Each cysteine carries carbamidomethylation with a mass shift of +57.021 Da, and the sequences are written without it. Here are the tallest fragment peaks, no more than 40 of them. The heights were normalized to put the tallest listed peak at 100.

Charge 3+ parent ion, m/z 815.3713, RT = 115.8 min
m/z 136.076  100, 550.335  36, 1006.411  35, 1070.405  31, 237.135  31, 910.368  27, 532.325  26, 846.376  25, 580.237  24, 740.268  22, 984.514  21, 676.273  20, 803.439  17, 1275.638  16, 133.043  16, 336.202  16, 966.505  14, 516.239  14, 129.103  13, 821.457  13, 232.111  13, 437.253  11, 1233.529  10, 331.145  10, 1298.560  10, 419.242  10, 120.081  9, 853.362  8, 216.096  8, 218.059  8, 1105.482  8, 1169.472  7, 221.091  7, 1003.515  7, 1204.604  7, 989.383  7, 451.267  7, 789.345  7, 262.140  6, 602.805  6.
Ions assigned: y1-H2O+ (129.10), immonium C(cam) (133.04), immonium Y (136.08), internal CG (218.06), internal YG (221.09), b2+ (237.14), y2+ (262.14), internal AVC (331.15), b3+ (336.20), b4-H2O+ (419.24), b4+ (437.25), internal HVTL (451.27), y5-CH4SO+ (516.24), b5-H2O+ (532.33), b5+ (550.34), y5+ (580.24), b11++ (602.81), y6-CH4SO+ (676.27), y6+ (740.27), b8-H2O+ (803.44), b8+ (821.46), y8-CH4SO+ (846.38), y7+ (853.36), y8+ (910.37), b9-H2O+ (966.51), b9+ (984.51), y9-CH4SO+ (1006.41), y9+ (1070.41), y10-CH4SO+ (1105.48), y10+ (1169.47), b11+ (1204.60), y12-CH4SO+ (1233.53), b12+ (1275.64)
ID: VHVTLPSSYYGAVCGLCGNM(+15.99)DK
How sure: very strong
Runners-up: n/a
Mods: oxidation on M20
Elemental formula: C104H162N28O34S3
Explained intensity: 91%
Backbone bonds with an ion: 14 of 21
Protein: Mucin-2 (Fcgbpl1, E9PVG8)
Protein positions: 1378-1399
Observed mass: 2443.092 Da

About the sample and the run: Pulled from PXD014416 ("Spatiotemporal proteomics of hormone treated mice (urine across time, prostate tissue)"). Sample origin: Mus musculus. Conditions of this sample: material: prostate; treatment: untreated; time: 8 weeks. Digestion was done with trypsin. The fragmentation method was HCD, and the measurements were made on Q Exactive.